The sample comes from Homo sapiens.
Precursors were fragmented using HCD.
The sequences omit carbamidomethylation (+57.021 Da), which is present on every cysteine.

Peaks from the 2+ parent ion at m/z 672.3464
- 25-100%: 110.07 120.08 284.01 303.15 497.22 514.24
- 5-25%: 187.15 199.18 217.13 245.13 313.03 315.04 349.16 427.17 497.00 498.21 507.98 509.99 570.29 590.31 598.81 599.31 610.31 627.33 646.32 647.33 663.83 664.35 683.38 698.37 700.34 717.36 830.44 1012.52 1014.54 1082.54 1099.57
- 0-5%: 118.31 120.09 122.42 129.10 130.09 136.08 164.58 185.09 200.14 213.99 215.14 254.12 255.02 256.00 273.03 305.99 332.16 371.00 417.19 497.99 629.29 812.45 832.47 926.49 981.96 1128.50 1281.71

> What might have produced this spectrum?
FPSSNLAIPNHF (99%)

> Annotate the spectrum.
m/z 110.07: H immonium
m/z 120.08: F immonium
m/z 185.09: internal PS
m/z 217.13: a2
m/z 245.13: b2
m/z 303.15: y2
m/z 332.16: b3
m/z 349.16: internal PNH
m/z 417.19: y3
m/z 497.22: y4-NH3
m/z 514.24: y4
m/z 570.29: internal PSSNLA
m/z 590.31: y11-NH3^2+
m/z 598.81: y11^2+
m/z 599.31: y11^2+ iso1
m/z 610.31: y5-NH3
m/z 627.33: y5
m/z 629.29: b6-NH3
m/z 646.32: b6
m/z 663.83: p-NH3^2+
m/z 698.37: y6
m/z 717.36: b7
m/z 830.44: b8
m/z 1012.52: y9
m/z 1082.54: y10-NH3
m/z 1099.57: y10

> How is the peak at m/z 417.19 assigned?
It is y3 at m/z 417.19: the last 3 residues (NHF), charge 1+.

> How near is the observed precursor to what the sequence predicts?
Referenced to the computed m/z of 672.3408, the error is +8.4 ppm.